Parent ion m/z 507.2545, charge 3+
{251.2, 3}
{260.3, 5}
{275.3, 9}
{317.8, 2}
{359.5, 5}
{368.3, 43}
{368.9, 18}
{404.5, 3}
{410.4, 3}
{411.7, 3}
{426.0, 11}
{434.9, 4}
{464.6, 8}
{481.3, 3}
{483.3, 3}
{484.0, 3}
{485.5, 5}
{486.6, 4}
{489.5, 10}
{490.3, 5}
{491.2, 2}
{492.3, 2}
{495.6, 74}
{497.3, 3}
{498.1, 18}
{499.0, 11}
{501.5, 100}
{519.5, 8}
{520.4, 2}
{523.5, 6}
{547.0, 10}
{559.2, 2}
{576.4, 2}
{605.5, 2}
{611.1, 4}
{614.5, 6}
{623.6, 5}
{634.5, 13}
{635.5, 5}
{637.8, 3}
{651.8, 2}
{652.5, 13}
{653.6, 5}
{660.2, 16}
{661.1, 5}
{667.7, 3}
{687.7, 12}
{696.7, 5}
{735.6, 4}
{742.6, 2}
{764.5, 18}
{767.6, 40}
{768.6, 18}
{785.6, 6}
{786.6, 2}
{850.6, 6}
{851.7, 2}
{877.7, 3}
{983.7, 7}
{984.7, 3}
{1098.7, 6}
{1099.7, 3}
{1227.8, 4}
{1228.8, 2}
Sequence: EGLKLEDTDDEKK
Certainty: very strong, 99%
Modified residues: none
Chemical formula: C63H106N16O27
Precursor mass error: +0.2 ppm
Matched intensity: 43%
Bond coverage: 11 of 12
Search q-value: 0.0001
Stretches of unproven order: L5-E6
Fragment assignments:
275.3 y2
404.5 y3
519.5 y4
260.3 y4²⁺
634.5 y5
317.8 y5²⁺
735.6 y6
368.3 y6²⁺
850.6 y7
426.0 y7²⁺
547.0 y9²⁺
611.1 y10²⁺
667.7 y11²⁺
464.6 y12³⁺
785.6 b7
623.6 b11²⁺
687.7 b12²⁺
410.4 b4-H2O
523.5 b5-H2O
652.5 b6-H2O
767.6 b7-H2O
983.7 b9-H2O
1227.8 b11-H2O
520.4 y4 13C
635.5 y5 13C
653.6 b6-H2O 13C
768.6 b7-H2O 13C
786.6 b7 13C
851.7 y7 13C
984.7 b9-H2O 13C
1228.8 b11-H2O 13C

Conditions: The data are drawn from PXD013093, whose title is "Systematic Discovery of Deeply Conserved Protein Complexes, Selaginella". Species sampled: Selaginella moellendorffii. Conditions of this sample: run type: fraction series; material: green tissue; extract: native protein extract, size exclusion chromatography; fraction: SEC fraction 20. Digestion: trypsin. The instrument in this experiment was Orbitrap Fusion Lumos. Expect fragment mass errors of up to 0.5 m/z.